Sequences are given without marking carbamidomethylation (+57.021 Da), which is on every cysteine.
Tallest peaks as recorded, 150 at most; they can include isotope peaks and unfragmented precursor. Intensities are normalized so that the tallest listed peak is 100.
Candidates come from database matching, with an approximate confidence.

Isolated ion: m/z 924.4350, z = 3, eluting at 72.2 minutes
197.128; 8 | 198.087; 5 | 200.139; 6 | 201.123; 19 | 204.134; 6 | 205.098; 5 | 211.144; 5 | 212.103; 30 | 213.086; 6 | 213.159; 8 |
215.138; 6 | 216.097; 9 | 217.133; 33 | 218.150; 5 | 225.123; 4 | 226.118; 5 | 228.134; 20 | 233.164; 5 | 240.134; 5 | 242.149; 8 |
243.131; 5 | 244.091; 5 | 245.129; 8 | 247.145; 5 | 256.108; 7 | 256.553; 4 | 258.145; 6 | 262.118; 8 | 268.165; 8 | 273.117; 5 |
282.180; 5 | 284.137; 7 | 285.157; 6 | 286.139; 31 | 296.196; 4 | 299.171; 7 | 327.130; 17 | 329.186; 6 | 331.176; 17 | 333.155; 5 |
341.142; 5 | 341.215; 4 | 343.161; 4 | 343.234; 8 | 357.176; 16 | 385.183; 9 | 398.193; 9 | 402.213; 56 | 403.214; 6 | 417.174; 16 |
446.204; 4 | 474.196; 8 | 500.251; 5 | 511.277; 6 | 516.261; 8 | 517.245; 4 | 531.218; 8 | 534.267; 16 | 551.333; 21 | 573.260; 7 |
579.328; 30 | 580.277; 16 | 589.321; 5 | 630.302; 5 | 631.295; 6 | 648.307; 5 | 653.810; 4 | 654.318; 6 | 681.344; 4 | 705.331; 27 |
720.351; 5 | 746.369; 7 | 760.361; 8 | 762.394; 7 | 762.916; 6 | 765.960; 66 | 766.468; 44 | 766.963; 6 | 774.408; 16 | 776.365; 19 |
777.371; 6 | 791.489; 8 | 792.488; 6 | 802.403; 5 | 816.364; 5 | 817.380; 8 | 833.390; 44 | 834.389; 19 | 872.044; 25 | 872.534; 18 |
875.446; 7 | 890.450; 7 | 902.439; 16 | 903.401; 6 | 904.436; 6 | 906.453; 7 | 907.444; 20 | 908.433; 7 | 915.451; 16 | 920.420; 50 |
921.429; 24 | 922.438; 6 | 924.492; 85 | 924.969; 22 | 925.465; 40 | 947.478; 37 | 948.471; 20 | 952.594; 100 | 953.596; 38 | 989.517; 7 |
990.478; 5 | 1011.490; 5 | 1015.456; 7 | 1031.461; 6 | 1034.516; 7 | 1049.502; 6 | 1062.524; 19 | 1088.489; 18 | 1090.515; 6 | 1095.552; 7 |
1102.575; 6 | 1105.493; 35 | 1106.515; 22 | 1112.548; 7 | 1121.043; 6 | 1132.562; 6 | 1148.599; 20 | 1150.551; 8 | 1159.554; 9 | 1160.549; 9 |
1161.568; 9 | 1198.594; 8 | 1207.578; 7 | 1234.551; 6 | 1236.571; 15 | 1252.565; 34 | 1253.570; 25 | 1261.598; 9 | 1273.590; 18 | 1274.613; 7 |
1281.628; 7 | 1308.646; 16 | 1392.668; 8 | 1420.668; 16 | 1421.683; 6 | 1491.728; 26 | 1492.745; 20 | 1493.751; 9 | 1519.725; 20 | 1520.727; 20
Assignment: GGPFGDLFRPDNFVFGQSGAGNNW[+15.9949]AK, probability 0.75 or anything else, probability 0.25
Fragment assignments:
SGA-18 internal: 198.087
y2-18: 200.139
y2-17: 201.123
b3: 212.103
SGA internal: 216.097
y2: 218.150
GQS internal: 273.117
GDL internal: 286.139
PDN internal: 327.130
FGQ internal: 333.155
y3-18: 402.213
y3-18 iso1: 403.214
PFGD internal: 417.174
PDNF internal: 474.196
y4-17: 517.245
b6: 531.218
y4: 534.267
b11(2+): 580.277
y5: 648.307
y6: 705.331
b14(2+): 760.361
y7: 776.365
y7 iso1: 777.371
y8-17: 816.364
y8: 833.390
y8 iso1: 834.389
y9-17: 903.401
y9: 920.420
y9 iso1: 921.429
y9 iso2: 922.438
b9: 947.478
y10-17: 1031.461
y11-17: 1088.489
y11: 1105.493
y20(2+): 1121.043
b11: 1159.554
b11 iso1: 1160.549
y12-18: 1234.551
y12: 1252.565
y12 iso1: 1253.570
b12: 1273.590
a13: 1392.668
b13: 1420.668
b13 iso1: 1421.683
a14: 1491.728
b14: 1519.725
b14 iso1: 1520.727

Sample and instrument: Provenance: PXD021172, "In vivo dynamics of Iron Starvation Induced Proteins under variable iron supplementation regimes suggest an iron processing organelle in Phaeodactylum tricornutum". Taxon: Phaeodactylum tricornutum. Recorded for this sample: material: cells. Enzyme used for proteolysis: trypsin. Run on Q Exactive Plus.